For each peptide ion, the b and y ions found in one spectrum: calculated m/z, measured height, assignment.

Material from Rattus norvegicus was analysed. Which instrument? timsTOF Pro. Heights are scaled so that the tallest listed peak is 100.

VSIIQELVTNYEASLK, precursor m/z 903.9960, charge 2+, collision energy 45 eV
1) 300.192 68 b3
2) 347.229 100 y3
3) 413.276 47 b4
4) 547.309 40 y5
5) 670.377 27 b6
6) 710.372 17 y6
7) 783.461 66 b7
8) 824.415 50 y7
9) 925.463 39 y8
10) 983.577 22 b9
11) 1024.531 61 y9
12) 1137.615 47 y10
13) 1266.658 8 y11
14) 1394.716 29 y12

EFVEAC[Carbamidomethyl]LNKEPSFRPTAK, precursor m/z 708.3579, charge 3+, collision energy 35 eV
1) 277.118 35 b2
2) 416.250 54 y4
3) 452.256 100 y8++
4) 580.825 75 y10++
5) 637.846 62 y11++
6) 694.388 50 y12++
7) 719.420 35 y6
8) 774.404 65 y13++
9) 806.452 27 y7
10) 809.922 69 y14++
11) 874.443 40 y15++
12) 903.505 47 y8
13) 923.978 64 y16++
14) 988.980 66 b17++
15) 997.512 18 y17++
16) 1032.547 43 y9
17) 1091.519 60 b9
18) 1220.562 10 b10
19) 1274.685 45 y11

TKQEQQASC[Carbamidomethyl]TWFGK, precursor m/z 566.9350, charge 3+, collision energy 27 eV
1) 351.203 65 y3
2) 358.208 37 b3
3) 407.706 56 b7++
4) 443.200 100 y7++
5) 451.222 35 b8++
6) 487.251 49 b4
7) 537.282 31 y4
8) 542.748 38 y9++
9) 615.310 42 b5
10) 638.330 30 y5
11) 671.298 20 y11++
12) 735.328 50 y12++
13) 743.368 36 b6
14) 798.360 42 y6
15) 799.375 43 y13++
16) 814.405 17 b7
17) 885.392 54 y7
18) 901.437 30 b8
19) 956.429 14 y8

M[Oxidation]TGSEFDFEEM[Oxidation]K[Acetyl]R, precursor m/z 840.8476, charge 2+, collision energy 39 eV
1) 249.090 100 b2
2) 306.112 70 b3
3) 345.224 67 y2
4) 393.144 88 b4
5) 492.260 52 y3
6) 522.186 58 b5
7) 621.302 57 y4
8) 669.255 77 b6
9) 750.345 66 y5
10) 784.282 21 b7
11) 897.413 58 y6
12) 931.350 56 b8
13) 1012.440 67 y7
14) 1060.393 18 b9
15) 1159.509 45 y8
16) 1288.551 20 y9
17) 1375.583 53 y10
18) 1432.605 9 y11

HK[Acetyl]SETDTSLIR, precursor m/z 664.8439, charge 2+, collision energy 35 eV
1) 288.203 15 y2
2) 308.172 69 b2
3) 395.204 25 b3
4) 401.287 20 y3
5) 488.319 11 y4
6) 524.246 27 b4
7) 589.367 30 y5
8) 625.294 7 b5
9) 704.394 16 y6
10) 740.321 38 b6
11) 805.441 22 y7
12) 841.369 6 b7
13) 928.401 8 b8
14) 934.484 43 y8
15) 1021.516 100 y9
16) 1041.485 8 b9
17) 1154.569 17 b10
18) 1191.622 37 y10

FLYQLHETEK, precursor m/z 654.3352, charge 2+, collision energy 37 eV
1) 506.246 44 y4
2) 643.305 100 y5
3) 756.389 57 y6
4) 884.447 25 y7
5) 1047.510 42 y8

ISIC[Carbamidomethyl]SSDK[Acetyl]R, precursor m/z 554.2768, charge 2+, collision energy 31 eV
1) 201.123 29 b2
2) 314.207 36 b3
3) 345.224 30 y2
4) 460.251 10 y3
5) 474.238 17 b4
6) 547.283 41 y4
7) 634.315 51 y5
8) 763.329 17 b7
9) 794.346 100 y6
10) 907.430 44 y7
11) 933.435 20 b8
12) 994.462 28 y8

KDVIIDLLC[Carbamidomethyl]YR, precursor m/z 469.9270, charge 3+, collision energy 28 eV
1) 338.182 74 y2
2) 343.198 42 b3
3) 456.282 44 b4
4) 498.213 63 y3
5) 569.366 24 b5
6) 611.297 99 y4
7) 684.393 100 b6
8) 724.381 18 y5
9) 797.477 66 b7
10) 839.408 43 y6
11) 952.492 31 y7